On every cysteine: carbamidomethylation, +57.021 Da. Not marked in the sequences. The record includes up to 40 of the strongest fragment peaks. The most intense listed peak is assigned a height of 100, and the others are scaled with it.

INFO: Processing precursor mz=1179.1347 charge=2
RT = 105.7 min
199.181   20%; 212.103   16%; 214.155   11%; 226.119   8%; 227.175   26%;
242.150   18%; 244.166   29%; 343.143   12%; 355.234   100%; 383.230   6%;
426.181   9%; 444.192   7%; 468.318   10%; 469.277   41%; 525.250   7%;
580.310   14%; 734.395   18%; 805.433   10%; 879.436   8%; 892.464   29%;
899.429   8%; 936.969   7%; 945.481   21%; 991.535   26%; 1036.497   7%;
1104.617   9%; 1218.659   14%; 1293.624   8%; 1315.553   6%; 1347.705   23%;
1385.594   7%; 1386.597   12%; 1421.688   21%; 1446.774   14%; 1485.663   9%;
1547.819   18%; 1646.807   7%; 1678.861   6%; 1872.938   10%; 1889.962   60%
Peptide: LLQLPNMTVENIVSAHQPQPK
Probability correct: 99%
Monoisotopic mass: 2356.2573 Da | Precursor error: -1.0 ppm | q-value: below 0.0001 | From protein: Ubiquitin-associated protein 2 (Ubap2, Q91VX2) | Residues: 481-501 | Organism: Mus musculus | Precursor neutral mass: 2356.255 Da | Order not shown by the fragments: P5-N6, H16-Q17, P18-Q19, P20-K21
Labelled peaks: a2 at 199.18, int(PN) at 212.10, int(LQ-CO) at 214.16, int(QP) at 226.12, b2 at 227.18, int(LQ) at 242.15, y2 at 244.17, int(PNM) at 343.14, b3 at 355.23, int(PNMT) at 444.19, b4 at 468.32, y4 at 469.28, y5-NH3 at 580.31, y6 at 734.40, y7 at 805.43, y8 at 892.46, y17-NH3++ at 936.97, y17++ at 945.48, y9 at 991.54, y10 at 1104.62, y11 at 1218.66, y12 at 1347.71, y13 at 1446.77, y14 at 1547.82, y15 at 1678.86, y17-NH3 at 1872.94, y17 at 1889.96

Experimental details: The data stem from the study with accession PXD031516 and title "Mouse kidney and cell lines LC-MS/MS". Origin (species): Mus musculus. Recorded for this sample: genotype: wild type. Digestion enzyme: trypsin. Fragmentation was carried out by HCD.